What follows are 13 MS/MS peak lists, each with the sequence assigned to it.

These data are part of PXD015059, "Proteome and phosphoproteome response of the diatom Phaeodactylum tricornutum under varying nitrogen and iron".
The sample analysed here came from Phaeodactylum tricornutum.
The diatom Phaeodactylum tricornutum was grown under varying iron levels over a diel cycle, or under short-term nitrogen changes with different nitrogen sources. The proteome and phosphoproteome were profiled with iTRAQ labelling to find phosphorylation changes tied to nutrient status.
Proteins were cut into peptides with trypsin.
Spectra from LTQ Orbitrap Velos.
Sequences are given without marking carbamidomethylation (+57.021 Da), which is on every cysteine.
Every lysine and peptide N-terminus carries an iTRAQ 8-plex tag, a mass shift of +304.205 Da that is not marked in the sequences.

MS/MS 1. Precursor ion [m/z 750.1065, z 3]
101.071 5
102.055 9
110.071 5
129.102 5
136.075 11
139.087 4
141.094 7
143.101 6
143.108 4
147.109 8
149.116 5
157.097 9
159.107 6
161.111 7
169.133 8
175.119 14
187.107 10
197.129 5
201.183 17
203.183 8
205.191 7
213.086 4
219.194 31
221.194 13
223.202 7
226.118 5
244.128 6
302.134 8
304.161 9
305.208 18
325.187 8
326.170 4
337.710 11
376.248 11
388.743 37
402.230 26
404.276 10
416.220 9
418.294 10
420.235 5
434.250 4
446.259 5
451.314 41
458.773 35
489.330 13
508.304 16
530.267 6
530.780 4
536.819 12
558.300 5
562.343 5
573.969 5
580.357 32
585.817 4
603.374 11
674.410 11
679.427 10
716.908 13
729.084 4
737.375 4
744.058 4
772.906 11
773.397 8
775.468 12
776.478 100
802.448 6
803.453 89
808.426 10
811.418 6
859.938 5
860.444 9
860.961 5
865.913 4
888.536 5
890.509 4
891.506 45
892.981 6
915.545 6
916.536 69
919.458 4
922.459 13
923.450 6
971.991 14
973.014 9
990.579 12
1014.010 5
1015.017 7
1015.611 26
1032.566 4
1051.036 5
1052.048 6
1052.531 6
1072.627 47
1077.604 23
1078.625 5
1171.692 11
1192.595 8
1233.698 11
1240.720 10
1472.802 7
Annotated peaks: 102.055 E immonium | 129.102 int. VG-28 | 157.097 int. VG | 169.133 int. PV-28 | 187.107 int. VS | 197.129 int. PV | 213.086 int. DP | 226.118 int. GVS-18 | 244.128 int. GVS | 302.134 int. SVD | 326.170 int. PVE | 376.248 b1 | 388.743 y4^2 | 446.259 y5^2 | 451.314 y1 | 489.330 b2 | 562.343 y2-18 | 580.357 y2 | 603.374 b3 | 674.410 b4 | 679.427 y3 | 776.478 y4 | 803.453 b5 | 888.536 a6 | 891.506 y5 | 916.536 b6 | 990.579 y6 | 1015.611 b7 | 1072.627 b8 | 1077.604 y7 | 1171.692 b9 | 1233.698 y9 | 1240.720 b10-18
Possible sequences:
1. ALNAQ[+0.9840]IVGVSVDPVEK, near certain, 99%
Taxon: Phaeodactylum tricornutum
Order not fixed by the main ion series: none

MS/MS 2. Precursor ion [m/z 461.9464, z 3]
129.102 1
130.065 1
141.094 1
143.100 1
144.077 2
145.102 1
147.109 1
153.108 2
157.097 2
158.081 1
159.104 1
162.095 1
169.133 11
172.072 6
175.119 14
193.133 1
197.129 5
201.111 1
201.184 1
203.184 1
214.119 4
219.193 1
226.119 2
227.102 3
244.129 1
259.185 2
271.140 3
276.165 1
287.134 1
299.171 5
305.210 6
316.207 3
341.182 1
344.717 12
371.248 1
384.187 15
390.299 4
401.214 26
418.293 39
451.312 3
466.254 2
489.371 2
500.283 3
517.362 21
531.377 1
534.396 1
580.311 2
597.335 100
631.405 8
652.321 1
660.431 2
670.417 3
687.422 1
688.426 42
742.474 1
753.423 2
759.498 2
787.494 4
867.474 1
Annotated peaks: 129.102 int. GV-28 | 144.077 int. NG-28 | 157.097 int. GV | 169.133 int. VP-28 | 172.072 int. NG | 175.119 y1 | 197.129 int. VP | 201.111 y3^2 | 214.119 int. VN | 227.102 int. PQ[+0.9840] | 271.140 int. VNG | 287.134 y2-17 | 299.171 y5^2 | 305.210 intact tag | 384.187 y3-17 | 390.299 a1 | 401.214 y3 | 418.293 b1 | 489.371 a2 | 500.283 y4 | 517.362 b2 | 580.311 y5-17 | 597.335 y5 | 631.405 b3 | 660.431 a4 | 670.417 b4-18 | 688.426 b4 | 753.423 y7 | 759.498 a5 | 787.494 b5 | 867.474 y8
Possible sequences:
1. LVNGVPVPQ[+0.9840]R, near certain, 99%
Taxon: Phaeodactylum tricornutum
Order not fixed by the main ion series: P8-Q9

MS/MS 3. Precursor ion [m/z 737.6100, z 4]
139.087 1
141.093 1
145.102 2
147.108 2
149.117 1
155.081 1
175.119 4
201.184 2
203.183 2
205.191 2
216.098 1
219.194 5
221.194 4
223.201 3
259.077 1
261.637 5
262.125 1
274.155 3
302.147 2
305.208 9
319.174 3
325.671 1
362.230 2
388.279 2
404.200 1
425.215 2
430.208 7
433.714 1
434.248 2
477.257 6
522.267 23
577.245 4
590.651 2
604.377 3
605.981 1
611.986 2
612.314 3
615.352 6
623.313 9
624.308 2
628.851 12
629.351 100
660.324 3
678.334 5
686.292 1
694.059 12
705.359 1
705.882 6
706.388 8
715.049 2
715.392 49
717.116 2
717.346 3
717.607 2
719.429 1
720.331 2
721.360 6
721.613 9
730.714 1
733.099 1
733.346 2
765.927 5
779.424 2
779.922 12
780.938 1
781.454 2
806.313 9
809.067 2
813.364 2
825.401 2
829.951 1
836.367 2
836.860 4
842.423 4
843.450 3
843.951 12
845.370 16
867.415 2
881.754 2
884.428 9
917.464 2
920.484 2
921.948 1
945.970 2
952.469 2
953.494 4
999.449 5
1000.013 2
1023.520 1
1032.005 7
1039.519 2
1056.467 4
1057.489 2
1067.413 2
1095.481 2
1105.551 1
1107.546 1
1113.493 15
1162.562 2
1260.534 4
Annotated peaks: 155.081 int. PG | 175.119 y1 | 216.098 int. NT | 261.637 y4^2 | 302.147 int. PGF | 362.230 b1 | 425.215 y3 | 430.208 int. PGFQ | 433.714 y7-18^2 | 477.257 b2 | 522.267 y4 | 577.245 int. PGFQM[+15.9949] | 623.313 y5 | 629.351 b7^2 | 660.324 b5-18 | 678.334 b5 | 686.292 y12-17^2 | 706.388 b9^2 | 720.331 y6-17 | 721.360 precursor-64^4 | 721.613 precursor-64^4+i | 733.099 precursor-17^4 | 733.346 precursor-17^4+i | 779.922 b10^2 | 813.364 y15-64^2 | 825.401 b6 | 836.367 y15-18^2 | 836.860 y15-17^2 | 843.951 b11^2 | 845.370 y15^2 | 867.415 y7-17 | 884.428 y7 | 917.464 b12^2 | 945.970 b13^2 | 999.449 y8 | 1032.005 b15^2 | 1056.467 y9 | 1095.481 y10-18 | 1105.551 b16^2 | 1113.493 y10 | 1162.562 b17^2 | 1260.534 y11
Possible sequences:
1. GN[+0.9840]GGSFKPGFQM[+15.9949]GGDFNTPSYR selected as M+1, very likely, 90%
Order not fixed by the main ion series: G3-S5, P8-G9, S20-Y21

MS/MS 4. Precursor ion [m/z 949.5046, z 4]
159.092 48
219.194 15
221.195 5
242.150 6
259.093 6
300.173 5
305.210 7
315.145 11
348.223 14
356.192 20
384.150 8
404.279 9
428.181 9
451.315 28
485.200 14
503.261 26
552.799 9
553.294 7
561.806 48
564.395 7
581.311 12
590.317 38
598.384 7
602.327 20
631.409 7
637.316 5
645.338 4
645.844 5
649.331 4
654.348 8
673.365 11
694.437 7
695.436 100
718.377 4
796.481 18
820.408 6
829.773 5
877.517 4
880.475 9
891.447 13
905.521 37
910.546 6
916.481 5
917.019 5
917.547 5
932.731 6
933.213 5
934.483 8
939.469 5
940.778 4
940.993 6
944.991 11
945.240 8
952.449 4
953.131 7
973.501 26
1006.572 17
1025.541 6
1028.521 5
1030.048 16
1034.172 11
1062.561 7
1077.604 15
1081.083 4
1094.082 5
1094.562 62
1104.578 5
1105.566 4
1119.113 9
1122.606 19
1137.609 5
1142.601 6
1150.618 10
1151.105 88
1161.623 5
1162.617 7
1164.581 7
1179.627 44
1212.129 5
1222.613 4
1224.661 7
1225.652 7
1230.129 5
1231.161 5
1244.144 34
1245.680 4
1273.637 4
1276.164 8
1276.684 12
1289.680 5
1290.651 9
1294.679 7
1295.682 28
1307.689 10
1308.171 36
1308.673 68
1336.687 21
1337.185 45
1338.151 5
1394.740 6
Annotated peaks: 159.092 W immonium | 305.210 intact tag | 315.145 int. WQ | 348.223 y3^2 | 384.150 int. GPDN | 404.279 b1 | 451.315 y1 | 552.799 y7-18^2 | 553.294 y7-17^2 | 561.806 y7^2 | 581.311 y8-18^2 | 590.317 y8^2 | 598.384 y2 | 631.409 b3 | 645.338 y9-18^2 | 645.844 y9-18^2+i | 654.348 y9^2 | 695.436 y3 | 796.481 y4 | 877.517 b5 | 880.475 b13^2 | 916.481 y13-17^2 | 944.991 precursor-17^4 | 945.240 precursor-17^4+i | 973.501 b15^2 | 1025.541 y6 | 1030.048 b16^2 | 1094.562 b17^2 | 1105.566 y7-17 | 1122.606 y7 | 1142.601 b18-17^2 | 1151.105 b18^2 | 1161.623 y8-18 | 1162.617 y8-17 | 1179.627 y8 | 1244.144 b19^2 | 1289.680 y9-18 | 1290.651 y9-17 | 1307.689 y9 | 1308.171 b20^2 | 1308.673 b20^2+i | 1336.687 b21^2 | 1337.185 b21^2+i
Possible sequences:
1. VQVVM[+15.9949]NTEGRPLDADIELWQGPDNTPFK selected as M+1, near certain, 98%
Taxon: Phaeodactylum tricornutum
Order not fixed by the main ion series: Q2-V3, V4-M5, N6-D13, A14-D15, D23-N24

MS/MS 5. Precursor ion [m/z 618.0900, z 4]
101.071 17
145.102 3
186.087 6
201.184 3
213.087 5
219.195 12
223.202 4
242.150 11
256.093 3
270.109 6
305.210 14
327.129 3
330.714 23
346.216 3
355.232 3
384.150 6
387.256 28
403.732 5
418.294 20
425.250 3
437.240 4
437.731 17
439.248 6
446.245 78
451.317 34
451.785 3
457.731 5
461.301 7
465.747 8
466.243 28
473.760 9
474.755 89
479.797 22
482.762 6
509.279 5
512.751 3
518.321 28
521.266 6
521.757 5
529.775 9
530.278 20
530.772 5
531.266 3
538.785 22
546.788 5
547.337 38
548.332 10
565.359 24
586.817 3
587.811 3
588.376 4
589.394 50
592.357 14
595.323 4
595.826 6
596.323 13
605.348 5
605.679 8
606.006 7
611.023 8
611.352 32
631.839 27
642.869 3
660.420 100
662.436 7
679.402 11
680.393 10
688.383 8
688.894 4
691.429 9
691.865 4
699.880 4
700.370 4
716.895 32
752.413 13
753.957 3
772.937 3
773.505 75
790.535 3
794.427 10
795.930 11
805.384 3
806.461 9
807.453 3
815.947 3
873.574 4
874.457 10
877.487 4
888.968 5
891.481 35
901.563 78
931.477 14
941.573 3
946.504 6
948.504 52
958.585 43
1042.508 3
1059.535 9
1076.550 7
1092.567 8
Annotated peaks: 305.210 intact tag | 425.250 y4^2 | 451.317 y1 | 473.760 y5-18^2 | 482.762 y5^2 | 530.772 y6-18^2 | 531.266 y6-17^2 | 587.811 y7-17^2 | 588.376 y2 | 592.357 b3 | 596.323 y7^2 | 631.839 y8^2 | 688.383 y9^2 | 691.429 b4 | 716.895 y10^2 | 752.413 y11^2 | 795.930 y12^2 | 806.461 b5 | 877.487 b6 | 888.968 y14^2 | 946.504 b7-18 | 1092.567 b9
Possible sequences:
1. SSIVDASAGIALNDNFHK selected as M+2, near certain, 99%
Taxon: Phaeodactylum tricornutum
Order not fixed by the main ion series: S1-I3, L12-N13, N15-F16

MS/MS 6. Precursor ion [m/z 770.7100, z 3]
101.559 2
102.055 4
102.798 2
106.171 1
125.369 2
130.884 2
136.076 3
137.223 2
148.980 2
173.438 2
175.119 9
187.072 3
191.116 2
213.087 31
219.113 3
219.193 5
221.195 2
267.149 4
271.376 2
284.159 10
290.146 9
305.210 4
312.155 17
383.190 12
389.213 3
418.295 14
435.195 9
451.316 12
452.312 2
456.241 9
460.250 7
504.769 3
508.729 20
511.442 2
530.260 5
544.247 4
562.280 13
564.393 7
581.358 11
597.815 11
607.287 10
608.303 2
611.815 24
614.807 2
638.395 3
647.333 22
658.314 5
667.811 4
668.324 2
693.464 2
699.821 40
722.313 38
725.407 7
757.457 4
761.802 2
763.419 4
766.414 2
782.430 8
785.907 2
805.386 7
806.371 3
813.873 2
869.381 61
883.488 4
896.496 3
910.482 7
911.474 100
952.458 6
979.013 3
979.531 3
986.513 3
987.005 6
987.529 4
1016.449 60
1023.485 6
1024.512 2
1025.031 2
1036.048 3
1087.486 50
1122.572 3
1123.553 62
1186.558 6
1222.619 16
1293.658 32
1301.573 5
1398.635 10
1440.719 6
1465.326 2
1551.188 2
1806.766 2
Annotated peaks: 102.055 E immonium | 136.076 Y immonium | 175.119 y1 | 187.072 int. GE | 191.116 int. AF-28 | 213.087 int. PD | 219.113 int. AF | 290.146 y2 | 305.210 intact tag | 312.155 int. PDV | 383.190 int. PDVA | 389.213 y3 | 418.295 b1 | 435.195 y7^2 | 460.250 y4 | 508.729 y8^2 | 530.260 int. PDVAF | 544.247 y9^2 | 581.358 b2 | 607.287 y5 | 658.314 y6-64 | 699.821 y12^2 | 722.313 y6 | 725.407 b4 | 782.430 b5 | 805.386 y7-64 | 869.381 y7 | 911.474 b6 | 1016.449 y8 | 1023.485 y9-64 | 1087.486 y9 | 1123.553 b8 | 1186.558 y10 | 1222.619 b9 | 1293.658 b10 | 1301.573 y11 | 1398.635 y12 | 1440.719 b11
Possible sequences:
1. LYGSGEPDVAFFDM[+15.9949]AVDR selected as M+1, near certain, 99%
Taxon: Phaeodactylum tricornutum
Order not fixed by the main ion series: G3-S4

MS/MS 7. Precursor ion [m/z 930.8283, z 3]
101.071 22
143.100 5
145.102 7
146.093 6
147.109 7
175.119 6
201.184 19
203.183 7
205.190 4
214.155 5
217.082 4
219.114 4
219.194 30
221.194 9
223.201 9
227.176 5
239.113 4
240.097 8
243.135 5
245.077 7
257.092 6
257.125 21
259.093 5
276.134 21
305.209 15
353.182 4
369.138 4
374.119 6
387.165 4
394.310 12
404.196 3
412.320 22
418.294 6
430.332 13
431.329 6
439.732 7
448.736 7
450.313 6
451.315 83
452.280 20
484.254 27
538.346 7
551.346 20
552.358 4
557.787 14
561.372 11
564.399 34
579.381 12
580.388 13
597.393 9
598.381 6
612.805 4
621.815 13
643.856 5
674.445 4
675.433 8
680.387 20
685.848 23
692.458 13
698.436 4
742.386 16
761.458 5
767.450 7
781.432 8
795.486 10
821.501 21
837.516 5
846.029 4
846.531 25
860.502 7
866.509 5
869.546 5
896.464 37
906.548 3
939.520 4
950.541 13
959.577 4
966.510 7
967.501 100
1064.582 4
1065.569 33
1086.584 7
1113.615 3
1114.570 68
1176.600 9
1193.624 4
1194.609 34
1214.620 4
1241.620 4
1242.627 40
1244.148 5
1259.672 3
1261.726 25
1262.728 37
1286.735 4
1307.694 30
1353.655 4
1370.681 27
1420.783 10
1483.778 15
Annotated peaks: 101.071 Q immonium | 217.082 int. TD | 219.114 int. AF | 227.176 int. LL | 243.135 int. LE | 245.077 int. EN[+0.9840] | 257.125 int. QQ | 259.093 int. EE | 276.134 int. FQ | 305.209 intact tag | 374.119 int. EN[+0.9840]E | 451.315 y1 | 452.280 b1 | 551.346 b2 | 564.399 y2 | 674.445 y3-18 | 675.433 y3-17 | 680.387 b3 | 692.458 y3 | 781.432 b4 | 821.501 y4 | 896.464 b5 | 950.541 y5 | 967.501 b6 | 1065.569 y6 | 1114.570 b7 | 1176.600 y7-18 | 1194.609 y7 | 1242.627 b8 | 1307.694 y8 | 1353.655 b9-17 | 1370.681 b9 | 1420.783 y9 | 1483.778 b10
Possible sequences:
1. FVETDAFQQLLEN[+0.9840]EEQLK, near certain, 99%
Taxon: Phaeodactylum tricornutum
Order not fixed by the main ion series: none

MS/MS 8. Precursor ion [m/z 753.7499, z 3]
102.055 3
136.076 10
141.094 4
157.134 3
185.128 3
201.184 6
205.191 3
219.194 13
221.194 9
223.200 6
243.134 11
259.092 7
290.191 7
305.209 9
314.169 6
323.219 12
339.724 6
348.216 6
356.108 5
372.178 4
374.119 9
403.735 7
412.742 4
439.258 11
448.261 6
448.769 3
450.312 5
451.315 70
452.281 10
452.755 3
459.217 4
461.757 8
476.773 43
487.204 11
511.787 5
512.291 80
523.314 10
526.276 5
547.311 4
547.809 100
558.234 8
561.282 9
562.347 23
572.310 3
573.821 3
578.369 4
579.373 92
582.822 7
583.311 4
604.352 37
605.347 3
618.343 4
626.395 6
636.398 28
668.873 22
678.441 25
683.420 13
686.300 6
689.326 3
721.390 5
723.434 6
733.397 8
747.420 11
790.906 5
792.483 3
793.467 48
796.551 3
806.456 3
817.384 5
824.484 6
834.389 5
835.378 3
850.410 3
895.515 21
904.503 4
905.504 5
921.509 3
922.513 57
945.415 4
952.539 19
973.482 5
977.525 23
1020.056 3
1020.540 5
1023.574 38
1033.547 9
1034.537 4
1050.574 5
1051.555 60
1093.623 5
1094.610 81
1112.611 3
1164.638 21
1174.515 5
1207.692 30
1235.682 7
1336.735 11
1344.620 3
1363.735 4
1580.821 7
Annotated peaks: 102.055 E immonium | 157.134 int. AI-28 | 185.128 int. AI | 243.134 int. LE | 259.092 int. EE | 290.191 y2^2 | 305.209 intact tag | 314.169 int. ALE | 339.724 y3^2 | 356.108 int. EED-18 | 372.178 int. LEE | 374.119 int. EED | 451.315 y1 | 452.281 b1 | 452.755 y5-18^2 | 461.757 y5^2 | 487.204 int. LEED | 523.314 b2 | 526.276 y6^2 | 562.347 y2-17 | 573.821 y7-18^2 | 579.373 y2 | 582.822 y7^2 | 618.343 y8^2 | 636.398 b3 | 678.441 y3 | 723.434 b4 | 747.420 precursor-18^3 | 793.467 y4 | 806.456 b5-18 | 824.484 b5 | 895.515 b6 | 904.503 y5-18 | 905.504 y5-18+i | 922.513 y5 | 952.539 b7 | 1023.574 b8 | 1033.547 y6-18 | 1034.537 y6-17 | 1051.555 y6 | 1094.610 b9 | 1164.638 y7 | 1207.692 b10 | 1235.682 y8 | 1336.735 b11 | 1363.735 y10 | 1580.821 b13
Possible sequences:
1. FAISTAGAALEEDVQK selected as M+1, near certain, 99%
Taxon: Phaeodactylum tricornutum
Order not fixed by the main ion series: none

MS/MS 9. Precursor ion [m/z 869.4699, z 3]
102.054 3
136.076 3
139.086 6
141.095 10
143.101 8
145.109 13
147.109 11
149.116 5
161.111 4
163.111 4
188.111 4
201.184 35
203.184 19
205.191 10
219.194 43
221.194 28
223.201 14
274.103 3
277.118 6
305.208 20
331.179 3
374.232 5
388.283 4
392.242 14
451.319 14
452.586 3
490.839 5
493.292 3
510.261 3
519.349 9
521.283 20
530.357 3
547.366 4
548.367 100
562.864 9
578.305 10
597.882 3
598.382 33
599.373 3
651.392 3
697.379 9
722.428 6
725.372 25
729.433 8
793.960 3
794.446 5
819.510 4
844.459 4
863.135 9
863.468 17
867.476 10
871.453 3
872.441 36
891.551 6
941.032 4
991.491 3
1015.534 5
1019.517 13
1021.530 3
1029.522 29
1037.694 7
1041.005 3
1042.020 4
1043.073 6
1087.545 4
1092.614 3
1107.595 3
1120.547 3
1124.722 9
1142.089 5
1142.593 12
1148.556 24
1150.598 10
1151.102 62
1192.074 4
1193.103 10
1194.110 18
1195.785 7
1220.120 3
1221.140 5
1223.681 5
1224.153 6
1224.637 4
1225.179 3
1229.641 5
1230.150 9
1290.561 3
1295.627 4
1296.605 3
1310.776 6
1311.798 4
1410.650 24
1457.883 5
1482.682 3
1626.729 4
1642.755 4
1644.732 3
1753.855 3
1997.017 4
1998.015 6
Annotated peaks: 102.054 E immonium | 274.103 int. DAS | 277.118 int. FE | 392.242 b1 | 451.319 y1 | 490.839 y3^2 | 493.292 a2 | 519.349 y4^2 | 521.283 b2 | 530.357 y2-18 | 548.367 y2 | 562.864 y5^2 | 578.305 b3 | 598.382 y6^2 | 697.379 a4 | 725.372 b4 | 729.433 y8^2 | 793.960 y9^2 | 863.135 precursor-18^3 | 863.468 precursor-17^3 | 867.476 y10^2 | 872.441 b5 | 941.032 y11^2 | 1019.517 b6 | 1029.522 b13^2 | 1037.694 y4 | 1043.073 y13^2 | 1107.595 y14^2 | 1124.722 y5 | 1148.556 b7 | 1195.785 y6 | 1295.627 b8 | 1310.776 y7 | 1410.650 b9 | 1457.883 y8
Possible sequences:
1. SEGFFFEFDASGKPK selected as M+1, near certain, 99%
Taxon: Phaeodactylum tricornutum
Order not fixed by the main ion series: none

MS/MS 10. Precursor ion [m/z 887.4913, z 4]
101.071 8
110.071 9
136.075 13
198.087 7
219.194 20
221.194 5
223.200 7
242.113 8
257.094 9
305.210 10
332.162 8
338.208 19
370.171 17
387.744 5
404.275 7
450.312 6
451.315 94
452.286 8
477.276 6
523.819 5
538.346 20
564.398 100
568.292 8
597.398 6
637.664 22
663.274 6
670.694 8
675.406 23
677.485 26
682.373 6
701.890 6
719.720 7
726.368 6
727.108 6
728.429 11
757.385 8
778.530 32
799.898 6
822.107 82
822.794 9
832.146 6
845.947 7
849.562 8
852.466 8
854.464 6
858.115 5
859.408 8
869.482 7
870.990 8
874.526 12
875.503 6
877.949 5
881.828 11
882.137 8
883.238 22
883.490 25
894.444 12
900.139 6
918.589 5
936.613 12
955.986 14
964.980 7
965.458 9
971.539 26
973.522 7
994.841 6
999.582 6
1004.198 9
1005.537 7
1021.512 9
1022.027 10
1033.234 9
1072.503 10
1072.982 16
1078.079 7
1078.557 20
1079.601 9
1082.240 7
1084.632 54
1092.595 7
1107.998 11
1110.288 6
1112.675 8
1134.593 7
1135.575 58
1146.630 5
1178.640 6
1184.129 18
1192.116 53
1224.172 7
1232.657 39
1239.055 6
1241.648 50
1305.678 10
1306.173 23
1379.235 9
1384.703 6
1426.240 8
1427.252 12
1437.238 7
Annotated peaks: 101.071 Q immonium | 110.071 H immonium | 136.075 Y immonium | 305.210 intact tag | 451.315 y1 | 523.819 y7-18^2 | 564.398 y2 | 677.485 y3 | 778.530 y4 | 849.562 y5 | 918.589 y6-18 | 936.613 y6 | 955.986 b13-18^2 | 964.980 b13^2 | 1021.512 b14^2 | 1078.079 b15^2 | 1135.575 b6 | 1192.116 b17^2 | 1232.657 b18-18^2 | 1241.648 b18^2 | 1305.678 b19^2 | 1306.173 b19^2+i | 1384.703 b21^2 | 1426.240 b22-18^2
Possible sequences:
1. M[+15.9949]FPYIYSEVNNIHILDLVQSATLLK selected as M+1, very likely, 85%
2. M[+15.9949]FPYIYSEVNNIHILDLVQ[+0.9840]SATLLK, long shot, 5%
Taxon: Phaeodactylum tricornutum
Order not fixed by the main ion series: M1-Y6, S7-H13, D16-L17

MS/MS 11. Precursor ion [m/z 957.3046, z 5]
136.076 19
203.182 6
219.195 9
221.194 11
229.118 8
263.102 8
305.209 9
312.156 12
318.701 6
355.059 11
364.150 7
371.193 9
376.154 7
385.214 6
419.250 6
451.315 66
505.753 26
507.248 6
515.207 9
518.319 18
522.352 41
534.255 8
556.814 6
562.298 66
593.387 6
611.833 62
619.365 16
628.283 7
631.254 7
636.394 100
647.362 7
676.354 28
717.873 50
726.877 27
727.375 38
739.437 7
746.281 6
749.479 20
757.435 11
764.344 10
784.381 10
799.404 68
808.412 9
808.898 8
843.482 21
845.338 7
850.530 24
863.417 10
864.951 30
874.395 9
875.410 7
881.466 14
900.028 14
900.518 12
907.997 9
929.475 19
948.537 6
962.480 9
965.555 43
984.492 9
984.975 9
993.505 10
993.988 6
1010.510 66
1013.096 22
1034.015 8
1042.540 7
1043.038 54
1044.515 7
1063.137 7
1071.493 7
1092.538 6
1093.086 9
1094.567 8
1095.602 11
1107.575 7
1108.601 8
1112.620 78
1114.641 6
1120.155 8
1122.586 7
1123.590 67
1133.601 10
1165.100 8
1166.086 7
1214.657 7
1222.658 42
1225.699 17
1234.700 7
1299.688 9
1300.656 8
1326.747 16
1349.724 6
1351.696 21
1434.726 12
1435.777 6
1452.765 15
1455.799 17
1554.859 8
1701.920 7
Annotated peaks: 136.076 Y immonium | 229.118 int. VE | 263.102 int. FD | 305.209 intact tag | 318.701 y3^2 | 364.150 int. TFD | 371.193 int. LEQ | 376.154 int. M[+15.9949]VE | 419.250 b1 | 451.315 y1 | 518.319 b2 | 522.352 y2 | 534.255 int. YLEQ | 556.814 y7^2 | 619.365 b3 | 636.394 y3 | 749.479 y4 | 850.530 y5 | 881.466 b5 | 907.997 y13^2 | 948.537 y6-17 | 965.555 y6 | 1010.510 b6 | 1095.602 y7-17 | 1107.575 y18^2 | 1112.620 y7 | 1123.590 b7 | 1165.100 y19^2 | 1222.658 b8 | 1225.699 y8 | 1299.688 y22^2 | 1326.747 y9 | 1351.696 b9 | 1434.726 b10-18 | 1452.765 b10 | 1455.799 y10 | 1554.859 y11 | 1701.920 y12
Possible sequences:
1. NVTFDELVETYLEQVVGLVDGGADVLM[+15.9949]VETIFDTLNAK selected as M+1, near certain, 98%
Taxon: Phaeodactylum tricornutum
Order not fixed by the main ion series: F4-D5, Y11-V16, G17-V19, G21-V25

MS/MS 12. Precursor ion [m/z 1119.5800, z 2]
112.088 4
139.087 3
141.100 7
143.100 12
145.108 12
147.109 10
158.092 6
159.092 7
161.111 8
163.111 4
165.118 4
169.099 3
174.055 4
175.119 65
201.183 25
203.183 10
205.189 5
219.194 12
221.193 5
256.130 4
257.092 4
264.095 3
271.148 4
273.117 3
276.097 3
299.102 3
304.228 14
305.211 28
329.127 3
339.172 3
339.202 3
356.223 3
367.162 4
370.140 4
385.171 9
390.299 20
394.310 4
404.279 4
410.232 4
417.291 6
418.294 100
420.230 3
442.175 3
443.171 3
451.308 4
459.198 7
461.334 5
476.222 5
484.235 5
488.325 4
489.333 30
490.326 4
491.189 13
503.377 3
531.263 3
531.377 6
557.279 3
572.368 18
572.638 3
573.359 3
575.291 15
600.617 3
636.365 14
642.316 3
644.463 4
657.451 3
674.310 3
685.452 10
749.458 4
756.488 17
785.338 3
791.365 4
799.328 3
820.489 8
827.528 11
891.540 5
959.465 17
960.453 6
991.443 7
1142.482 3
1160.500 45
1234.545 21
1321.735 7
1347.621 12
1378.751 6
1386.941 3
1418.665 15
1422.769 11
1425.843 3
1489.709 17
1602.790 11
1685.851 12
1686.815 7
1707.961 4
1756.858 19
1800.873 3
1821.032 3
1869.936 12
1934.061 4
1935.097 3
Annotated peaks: 112.088 R-17 immonium | 158.092 y1-17 | 159.092 W immonium | 175.119 y1 | 256.130 int. PAS | 273.117 y2-17 | 276.097 int. GW[+31.9898] | 305.211 intact tag | 385.171 int. PASE | 390.299 a1 | 418.294 b1 | 459.198 y3-17 | 461.334 a2 | 476.222 y3 | 484.235 int. PASEV | 489.333 b2 | 557.279 y4-18 | 572.368 b3-64 | 575.291 y4 | 636.365 b3 | 674.310 y11^2 | 685.452 b4-64 | 749.458 b4 | 756.488 b5-64 | 791.365 y6 | 820.489 b5 | 827.528 b6-64 | 891.540 b6 | 959.465 y8 | 1160.500 y9-17 | 1234.545 y10 | 1347.621 y11 | 1418.665 y12 | 1489.709 y13 | 1602.790 y14 | 1756.858 y16-64
Possible sequences:
1. LAM[+15.9949]LAALGW[+31.9898]PASEVWDR, very likely, 85%
Taxon: Phaeodactylum tricornutum
Order not fixed by the main ion series: G8-W9, P10-A11, S12-E13, W15-D16

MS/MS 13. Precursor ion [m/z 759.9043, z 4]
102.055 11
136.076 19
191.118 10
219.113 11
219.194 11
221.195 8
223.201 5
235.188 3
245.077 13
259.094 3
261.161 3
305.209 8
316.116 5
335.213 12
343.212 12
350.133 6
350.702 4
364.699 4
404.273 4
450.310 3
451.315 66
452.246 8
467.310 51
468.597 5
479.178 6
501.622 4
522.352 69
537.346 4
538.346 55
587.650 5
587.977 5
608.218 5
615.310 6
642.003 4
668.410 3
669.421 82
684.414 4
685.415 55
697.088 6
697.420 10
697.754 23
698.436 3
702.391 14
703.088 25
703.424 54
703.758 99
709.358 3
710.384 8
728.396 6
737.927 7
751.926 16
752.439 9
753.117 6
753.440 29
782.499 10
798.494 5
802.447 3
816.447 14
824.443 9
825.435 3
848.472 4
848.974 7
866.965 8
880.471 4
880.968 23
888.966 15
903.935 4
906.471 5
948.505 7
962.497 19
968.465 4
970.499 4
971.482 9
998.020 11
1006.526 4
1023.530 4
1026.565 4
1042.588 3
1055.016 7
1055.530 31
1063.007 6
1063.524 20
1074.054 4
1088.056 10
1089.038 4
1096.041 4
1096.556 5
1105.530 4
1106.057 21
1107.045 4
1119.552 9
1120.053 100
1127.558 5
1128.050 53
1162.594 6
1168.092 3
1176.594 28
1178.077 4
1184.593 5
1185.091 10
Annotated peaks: 102.055 E immonium | 136.076 Y immonium | 305.209 intact tag | 335.213 y3^2 | 350.133 int. YAD | 451.315 y1 | 479.178 int. EYAD | 522.352 y2 | 669.421 y3 | 710.384 b6^2 | 782.499 y4 | 824.443 b8^2 | 888.966 b9^2 | 970.499 b10^2 | 1026.565 y6 | 1055.016 b12-17^2 | 1063.524 b12^2 | 1074.054 y13-18^2 | 1119.552 b13-17^2 | 1128.050 b13^2 | 1184.593 b14^2 | 1185.091 b14^2+i
Possible sequences:
1. M[+31.9898]YIQDKVEEYADEIFAK, very likely, 90%
Taxon: Phaeodactylum tricornutum
Order not fixed by the main ion series: M1-K6, V7-E8